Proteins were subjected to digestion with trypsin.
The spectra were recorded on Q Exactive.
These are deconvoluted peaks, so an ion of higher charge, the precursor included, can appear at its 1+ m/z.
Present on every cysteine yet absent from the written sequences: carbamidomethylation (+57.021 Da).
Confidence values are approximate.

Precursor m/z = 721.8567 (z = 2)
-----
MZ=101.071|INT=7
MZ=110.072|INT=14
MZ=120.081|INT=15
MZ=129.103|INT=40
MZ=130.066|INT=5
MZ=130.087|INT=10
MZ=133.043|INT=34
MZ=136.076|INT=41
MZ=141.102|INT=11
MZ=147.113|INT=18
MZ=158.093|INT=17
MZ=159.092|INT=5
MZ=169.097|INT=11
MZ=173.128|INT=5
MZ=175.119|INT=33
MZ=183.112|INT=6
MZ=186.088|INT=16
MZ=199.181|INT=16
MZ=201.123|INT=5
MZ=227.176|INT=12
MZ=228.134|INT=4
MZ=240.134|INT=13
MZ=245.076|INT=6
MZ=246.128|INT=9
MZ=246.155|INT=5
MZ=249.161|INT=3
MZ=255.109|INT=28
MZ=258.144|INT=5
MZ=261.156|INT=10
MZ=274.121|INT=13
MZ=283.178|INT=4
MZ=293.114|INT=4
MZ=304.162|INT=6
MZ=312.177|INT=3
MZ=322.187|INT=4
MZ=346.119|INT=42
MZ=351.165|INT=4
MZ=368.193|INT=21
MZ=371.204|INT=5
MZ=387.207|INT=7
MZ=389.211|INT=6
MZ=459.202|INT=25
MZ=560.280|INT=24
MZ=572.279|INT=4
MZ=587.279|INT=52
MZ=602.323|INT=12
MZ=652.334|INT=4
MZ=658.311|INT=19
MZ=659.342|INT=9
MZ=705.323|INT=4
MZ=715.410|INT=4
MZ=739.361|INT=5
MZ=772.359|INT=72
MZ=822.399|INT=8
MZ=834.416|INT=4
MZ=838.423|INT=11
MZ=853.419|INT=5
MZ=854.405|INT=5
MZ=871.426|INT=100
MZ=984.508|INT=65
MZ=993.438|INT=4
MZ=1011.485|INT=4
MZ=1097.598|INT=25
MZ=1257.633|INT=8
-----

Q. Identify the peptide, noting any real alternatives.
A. NACLIVNAPGEER
ID confidence: very high

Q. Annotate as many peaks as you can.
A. imm. C(cam) (133.043), internal-AP-CO (141.102), a2 (158.093), internal-AP (169.097), y1 (175.119), b2 (186.088), internal-LI-CO (199.181), internal-LI (227.176), internal-CL-CO (246.128), internal-CL (274.121), y2 (304.162), b3 (346.119), internal-CLI (387.207), b4 (459.202), y5 (587.279), y6 (658.311), y7 (772.359), b8-H2O (838.423), y8-H2O (853.419), y8-NH3 (854.405), y8 (871.426), y9 (984.508), y10 (1097.598), y11 (1257.633)

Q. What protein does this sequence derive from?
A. Uncharacterized protein (Tb05.26K5.80, Q57ZX9), residues 393 to 405.

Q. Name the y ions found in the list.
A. y1, y2, y5, y6, y7, y8, y9, y10 and y11.

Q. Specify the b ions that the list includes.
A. b2, b3 and b4.

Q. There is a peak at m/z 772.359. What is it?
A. What appears at m/z 772.359 is y7, namely the last 7 residues (NAPGEER), charge 1+.